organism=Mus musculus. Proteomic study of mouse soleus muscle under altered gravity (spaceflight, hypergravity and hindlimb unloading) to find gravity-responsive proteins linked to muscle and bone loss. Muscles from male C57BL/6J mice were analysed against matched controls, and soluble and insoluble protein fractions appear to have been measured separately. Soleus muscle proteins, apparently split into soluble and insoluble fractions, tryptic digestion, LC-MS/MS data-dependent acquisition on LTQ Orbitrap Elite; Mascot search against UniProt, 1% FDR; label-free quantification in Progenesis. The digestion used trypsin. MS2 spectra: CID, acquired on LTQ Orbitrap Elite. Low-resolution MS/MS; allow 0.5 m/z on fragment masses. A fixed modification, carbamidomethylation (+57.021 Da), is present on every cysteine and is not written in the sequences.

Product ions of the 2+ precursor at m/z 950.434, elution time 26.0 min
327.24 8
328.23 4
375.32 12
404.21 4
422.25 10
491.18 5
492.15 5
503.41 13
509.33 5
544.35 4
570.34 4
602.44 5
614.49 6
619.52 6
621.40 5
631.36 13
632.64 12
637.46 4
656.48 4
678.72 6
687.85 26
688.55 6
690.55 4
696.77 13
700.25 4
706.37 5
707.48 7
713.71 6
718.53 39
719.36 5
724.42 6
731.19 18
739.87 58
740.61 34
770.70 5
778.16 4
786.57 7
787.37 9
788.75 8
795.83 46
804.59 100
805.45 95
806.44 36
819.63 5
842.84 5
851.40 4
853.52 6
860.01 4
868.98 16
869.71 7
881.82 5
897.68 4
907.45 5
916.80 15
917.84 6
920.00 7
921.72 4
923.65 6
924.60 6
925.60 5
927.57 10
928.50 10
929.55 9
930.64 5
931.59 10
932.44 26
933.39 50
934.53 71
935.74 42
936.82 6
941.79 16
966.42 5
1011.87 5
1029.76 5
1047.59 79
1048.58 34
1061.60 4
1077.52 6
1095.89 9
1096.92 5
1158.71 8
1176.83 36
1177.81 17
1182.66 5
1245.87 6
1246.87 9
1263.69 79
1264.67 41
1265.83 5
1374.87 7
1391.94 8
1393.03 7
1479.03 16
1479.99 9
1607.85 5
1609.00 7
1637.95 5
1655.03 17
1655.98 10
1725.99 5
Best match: YEESQSELESSQKEAR (almost certain)
Monoisotopic mass: 1898.8494 Da
Backbone bonds with an ion: 14 of 15
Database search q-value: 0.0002
Neutral mass: 1898.853 Da
Matched peaks: y3 375.32, b3-18 404.21, b3 422.25, b4-18 491.18, y4 503.41, b4 509.33, y5-17 614.49, b5-18 619.52, y5 631.36, y11^2 632.64, b5 637.46, y12^2 696.77, b6-18 706.37, b6-17 707.48, y6 718.53, y6 M+1 719.36, b6 724.42, y13-18^2 731.19, y13^2 739.87, y7-18 787.37, y14^2 804.59, b7 853.52, y15^2 868.98, y8 934.53, precursor-18^2 941.79, b8 966.42, y9-18 1029.76, y9 1047.59, y9 M+1 1048.58, b9-18 1077.52, y10-18 1158.71, y10 1176.83, y10 M+1 1177.81, b10 1182.66, y11 1263.69, y11 M+1 1264.67, y12 1391.94, y12 M+1 1393.03, y13 1479.03, y13 M+1 1479.99, y14 1607.85, b14 1655.03, b14 M+1 1655.98, b15 1725.99